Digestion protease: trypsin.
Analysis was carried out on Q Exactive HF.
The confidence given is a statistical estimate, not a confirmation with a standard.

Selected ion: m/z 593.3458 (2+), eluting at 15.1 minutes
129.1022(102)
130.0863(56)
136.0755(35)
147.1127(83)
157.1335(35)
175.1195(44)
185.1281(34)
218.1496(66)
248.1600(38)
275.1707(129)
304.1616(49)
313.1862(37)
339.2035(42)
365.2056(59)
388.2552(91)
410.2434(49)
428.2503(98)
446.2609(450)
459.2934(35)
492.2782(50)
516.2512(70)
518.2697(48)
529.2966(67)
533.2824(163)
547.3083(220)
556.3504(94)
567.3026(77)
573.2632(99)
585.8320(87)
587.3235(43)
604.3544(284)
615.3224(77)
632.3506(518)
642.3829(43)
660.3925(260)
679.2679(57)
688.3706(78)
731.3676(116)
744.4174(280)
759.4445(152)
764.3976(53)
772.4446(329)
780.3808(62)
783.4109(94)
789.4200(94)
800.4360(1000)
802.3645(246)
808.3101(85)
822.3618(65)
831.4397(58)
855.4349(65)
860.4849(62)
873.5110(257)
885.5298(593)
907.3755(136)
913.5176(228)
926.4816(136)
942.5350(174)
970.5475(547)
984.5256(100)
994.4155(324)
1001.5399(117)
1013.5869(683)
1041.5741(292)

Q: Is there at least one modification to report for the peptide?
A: No, nothing to report.

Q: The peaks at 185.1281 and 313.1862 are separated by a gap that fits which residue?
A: gap=128.0581; residue=glutamine (Q); residue mass=128.0586

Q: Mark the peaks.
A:
129.1022  y1-18
130.0863  y1-17
147.1127  y1
157.1335  a2
185.1281  b2
248.1600  y2
313.1862  b3
428.2503  y4-18
446.2609  y4
492.2782  y9-18^2
529.2966  y5-18
547.3083  y5
642.3829  y6-18
660.3925  y6
873.5110  y8

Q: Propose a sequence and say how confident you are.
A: LAQNVLTPTTK
Assignment confidence: confident, 99%
Other candidates: none